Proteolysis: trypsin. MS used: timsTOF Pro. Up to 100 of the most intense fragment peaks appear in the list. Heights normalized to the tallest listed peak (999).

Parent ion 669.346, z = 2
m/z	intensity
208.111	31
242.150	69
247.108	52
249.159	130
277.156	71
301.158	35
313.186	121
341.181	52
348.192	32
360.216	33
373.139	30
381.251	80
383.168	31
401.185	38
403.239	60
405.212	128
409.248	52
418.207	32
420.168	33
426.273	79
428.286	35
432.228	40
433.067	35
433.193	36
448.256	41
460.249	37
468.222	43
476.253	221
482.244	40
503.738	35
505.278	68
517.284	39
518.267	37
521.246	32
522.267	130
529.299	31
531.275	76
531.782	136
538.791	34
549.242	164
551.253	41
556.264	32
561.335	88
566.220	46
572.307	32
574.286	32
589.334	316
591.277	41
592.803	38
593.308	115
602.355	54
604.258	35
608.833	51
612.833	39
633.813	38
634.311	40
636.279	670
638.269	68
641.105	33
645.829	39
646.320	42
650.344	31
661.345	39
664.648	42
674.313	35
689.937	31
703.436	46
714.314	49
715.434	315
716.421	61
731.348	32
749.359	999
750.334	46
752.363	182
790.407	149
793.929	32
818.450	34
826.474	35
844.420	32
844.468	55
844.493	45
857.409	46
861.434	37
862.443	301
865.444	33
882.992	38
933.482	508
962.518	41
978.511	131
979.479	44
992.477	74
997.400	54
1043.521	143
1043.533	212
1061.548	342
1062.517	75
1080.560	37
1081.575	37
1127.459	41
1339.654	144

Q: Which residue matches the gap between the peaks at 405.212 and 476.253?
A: Peak-to-peak difference 71.041; matches alanine (A), residue mass 71.037.

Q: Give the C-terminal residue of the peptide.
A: Residue: arginine (R).

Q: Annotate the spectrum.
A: y3 +ENR 418.207 | y4 +M 549.242 | y5 +S 636.279 | y6 +I 749.359 | y7 +I 862.443 | y8 +A 933.482 | y9 +Q 1061.548 | y9^2 531.275 | b2 +YI 277.156 | b3 +Q 405.212 | b4 +A 476.253 | b5 +I 589.334 | y3-17 401.185 | y6-18 731.348 | y7-18 844.420 | y9-18 1043.533 | y9-18^2 522.267 | b5-17 572.307 | a2 249.159 | a4 448.256 | int. IQ 242.150 | int. IQA 313.186 | int. IQAI 426.273

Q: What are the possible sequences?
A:
1. YIQAIISMENR, probability 99%

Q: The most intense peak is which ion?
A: Identity of m/z 749.359: y6 - the last 6 residues (ISMENR), charge 1+.